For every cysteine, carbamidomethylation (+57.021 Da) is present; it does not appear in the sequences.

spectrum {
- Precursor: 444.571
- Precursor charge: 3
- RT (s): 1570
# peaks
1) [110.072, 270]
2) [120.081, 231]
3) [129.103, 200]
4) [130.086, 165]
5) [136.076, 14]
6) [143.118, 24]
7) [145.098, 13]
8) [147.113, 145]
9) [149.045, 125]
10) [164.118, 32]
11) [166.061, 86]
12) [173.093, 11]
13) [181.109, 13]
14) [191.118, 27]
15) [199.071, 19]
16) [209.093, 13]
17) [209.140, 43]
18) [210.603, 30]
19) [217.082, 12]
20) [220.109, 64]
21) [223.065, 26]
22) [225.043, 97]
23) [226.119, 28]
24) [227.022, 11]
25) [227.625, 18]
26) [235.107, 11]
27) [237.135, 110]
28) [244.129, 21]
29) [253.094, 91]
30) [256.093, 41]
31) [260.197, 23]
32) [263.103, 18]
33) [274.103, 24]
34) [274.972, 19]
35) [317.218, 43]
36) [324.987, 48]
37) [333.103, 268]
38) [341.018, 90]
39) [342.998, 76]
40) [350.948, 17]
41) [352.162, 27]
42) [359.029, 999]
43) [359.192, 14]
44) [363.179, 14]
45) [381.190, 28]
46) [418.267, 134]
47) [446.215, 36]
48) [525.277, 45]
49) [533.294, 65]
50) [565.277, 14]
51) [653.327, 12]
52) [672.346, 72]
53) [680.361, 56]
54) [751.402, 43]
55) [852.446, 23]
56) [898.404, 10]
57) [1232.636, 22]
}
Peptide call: VHDKTAFDTGIK (confidence 0.99)
Modifications: none
Molecular formula: C59H94N16O19
Theoretical neutral mass: 1330.6881 Da
Explained intensity: 40%
Cleavages seen: 11 of 11
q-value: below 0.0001
Protein match: Uncharacterized protein (FUT82_09835, A0A0B7GVI6)
Neutral mass: 1330.691 Da
Stretches of unproven order: none
Matched peaks: 110.072 [H immonium]; 120.081 [F immonium]; 129.103 [y1-H2O]; 130.086 [y1-NH3]; 147.113 [y1]; 209.140 [a2]; 237.135 [b2]; 256.093 [int DTG-H2O]; 260.197 [y2]; 274.103 [int DTG]; 317.218 [y3]; 352.162 [b3]; 381.190 [int HDK]; 418.267 [y4]; 533.294 [y5]; 680.361 [y6]; 751.402 [y7]; 852.446 [y8]; 1232.636 [y11]

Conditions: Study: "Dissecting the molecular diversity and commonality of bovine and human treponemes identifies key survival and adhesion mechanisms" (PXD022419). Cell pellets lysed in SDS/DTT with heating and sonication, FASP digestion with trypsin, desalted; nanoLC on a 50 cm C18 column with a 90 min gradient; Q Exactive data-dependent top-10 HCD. Recorded for this sample: material: cell pellet. Enzymatic digestion was performed using trypsin. The experiment used Q Exactive as its mass spectrometer.